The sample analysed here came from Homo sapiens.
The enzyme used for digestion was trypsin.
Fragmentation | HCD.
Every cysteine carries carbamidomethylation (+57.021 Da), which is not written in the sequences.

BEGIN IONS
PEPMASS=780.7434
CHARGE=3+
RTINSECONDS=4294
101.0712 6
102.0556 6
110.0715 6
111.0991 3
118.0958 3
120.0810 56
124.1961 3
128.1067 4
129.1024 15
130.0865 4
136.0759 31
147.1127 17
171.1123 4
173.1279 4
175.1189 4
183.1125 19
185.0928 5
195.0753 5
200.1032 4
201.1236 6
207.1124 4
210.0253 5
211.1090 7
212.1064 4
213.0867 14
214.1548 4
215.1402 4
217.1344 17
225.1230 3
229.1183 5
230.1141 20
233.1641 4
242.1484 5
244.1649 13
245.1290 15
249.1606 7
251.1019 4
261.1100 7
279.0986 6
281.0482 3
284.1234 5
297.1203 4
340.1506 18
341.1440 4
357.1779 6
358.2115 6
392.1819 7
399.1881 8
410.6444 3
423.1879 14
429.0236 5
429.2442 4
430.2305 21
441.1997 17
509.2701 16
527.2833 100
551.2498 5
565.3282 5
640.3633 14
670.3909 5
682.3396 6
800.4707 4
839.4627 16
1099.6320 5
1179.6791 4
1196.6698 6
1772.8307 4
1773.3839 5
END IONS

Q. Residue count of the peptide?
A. Residues: 21.

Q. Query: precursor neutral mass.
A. The expression (m/z − 1.00728) × 3 evaluates to 2339.208 Da.

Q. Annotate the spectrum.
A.
imm Q: 101.07
imm E: 102.06
imm F: 120.08
y1-H2O: 129.10
y1-NH3: 130.09
imm Y: 136.08
y1: 147.11
a2: 183.11
int(AQ): 200.10
int(VE-CO): 201.12
b2: 211.11
int(QL-CO): 214.15
int(PF-CO): 217.13
int(VE): 229.12
int(TQ): 230.11
int(QL): 242.15
int(PF): 245.13
int(DY-CO): 251.10
int(DY): 279.10
int(PGE): 284.12
b3: 340.15
int(QLD): 357.18
int(PFL): 358.21
int(LDY): 392.18
b4-H2O: 423.19
y4: 430.23
b4: 441.20
y5-H2O: 509.27
y5: 527.28
b5-H2O: 551.25
y6: 640.36
int(PFLAQL): 670.39
b6: 682.34
y8: 839.46
y10: 1099.63
y11: 1196.67

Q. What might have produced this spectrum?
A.
1. [-17.0265]-QVETQLDYLAPFLAQLPPGEK, probability 99%

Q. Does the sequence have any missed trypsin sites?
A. The peptide contains none.